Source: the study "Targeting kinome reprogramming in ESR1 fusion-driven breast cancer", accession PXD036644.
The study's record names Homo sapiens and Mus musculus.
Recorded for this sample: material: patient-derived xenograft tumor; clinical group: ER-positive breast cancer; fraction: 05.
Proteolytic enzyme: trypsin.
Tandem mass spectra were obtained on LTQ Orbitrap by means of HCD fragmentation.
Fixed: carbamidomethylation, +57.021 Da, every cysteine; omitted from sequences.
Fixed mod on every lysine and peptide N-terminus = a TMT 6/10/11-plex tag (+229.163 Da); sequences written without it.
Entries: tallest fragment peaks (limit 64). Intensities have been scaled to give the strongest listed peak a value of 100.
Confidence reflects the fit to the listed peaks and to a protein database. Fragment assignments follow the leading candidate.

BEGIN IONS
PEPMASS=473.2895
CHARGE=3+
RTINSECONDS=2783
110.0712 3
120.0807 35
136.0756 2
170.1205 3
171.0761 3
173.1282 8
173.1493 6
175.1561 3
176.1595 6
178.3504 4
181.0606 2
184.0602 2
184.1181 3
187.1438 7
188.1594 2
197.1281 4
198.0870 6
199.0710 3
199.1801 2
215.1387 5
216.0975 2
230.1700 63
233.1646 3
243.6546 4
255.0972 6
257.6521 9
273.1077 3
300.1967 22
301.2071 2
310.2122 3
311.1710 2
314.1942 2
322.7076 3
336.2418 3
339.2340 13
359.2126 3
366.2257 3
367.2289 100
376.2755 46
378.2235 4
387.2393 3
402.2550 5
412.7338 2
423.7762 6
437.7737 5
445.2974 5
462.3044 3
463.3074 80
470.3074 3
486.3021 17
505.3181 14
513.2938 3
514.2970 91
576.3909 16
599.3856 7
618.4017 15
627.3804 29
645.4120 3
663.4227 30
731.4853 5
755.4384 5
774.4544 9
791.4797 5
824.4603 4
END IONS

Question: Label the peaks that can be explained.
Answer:
ion	m/z
imm(H)	110.0712
imm(F)	120.0807
b1++	184.1181
internal QS-H2O	198.0870
internal QS	216.0975
tag ion	230.1700
b2++	257.6521
b3++	314.1942
a1	339.2340
b1	367.2289
y1	376.2755
b4++	378.2235
y5-H2O++	387.2393
b5-H2O++	412.7338
y2-H2O	445.2974
y2	463.3074
a2	486.3021
b2	514.2970
y3	576.3909
a3	599.3856
b3	627.3804
y4-H2O	645.4120
y4	663.4227
b4	755.4384
y5-NH3	774.4544
y5	791.4797
b5-H2O	824.4603

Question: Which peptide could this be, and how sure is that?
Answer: HFIQSLSK - 0.99